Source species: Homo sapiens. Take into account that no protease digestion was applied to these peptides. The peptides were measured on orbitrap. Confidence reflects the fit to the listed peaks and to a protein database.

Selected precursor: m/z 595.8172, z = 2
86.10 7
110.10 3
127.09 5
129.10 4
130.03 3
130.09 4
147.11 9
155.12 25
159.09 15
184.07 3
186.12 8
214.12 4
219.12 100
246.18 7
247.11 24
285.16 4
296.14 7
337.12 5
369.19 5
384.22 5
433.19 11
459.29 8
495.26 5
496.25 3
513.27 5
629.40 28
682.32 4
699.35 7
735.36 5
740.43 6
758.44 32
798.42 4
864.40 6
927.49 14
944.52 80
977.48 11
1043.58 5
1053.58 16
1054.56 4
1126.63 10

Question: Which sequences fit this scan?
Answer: M(ox)VWEGLNVVK (prob. 0.99)

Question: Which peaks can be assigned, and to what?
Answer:
imm. L/I	86.10
y1-H2O	129.10
y1-NH3	130.09
y1	147.11
imm. W	159.09
internal NV-CO	186.12
internal NV	214.12
a2	219.12
y2	246.18
b2	247.11
internal GLN	285.16
b3-CH4SO	369.19
internal GLNV	384.22
b3	433.19
y4	459.29
y6	629.40
y7-H2O	740.43
y7	758.44
y8	944.52

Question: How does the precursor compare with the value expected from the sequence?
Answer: The m/z calculates to 595.8155, so the error is +2.8 ppm.

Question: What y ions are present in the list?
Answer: y1, y2, y4, y6, y7 and y8.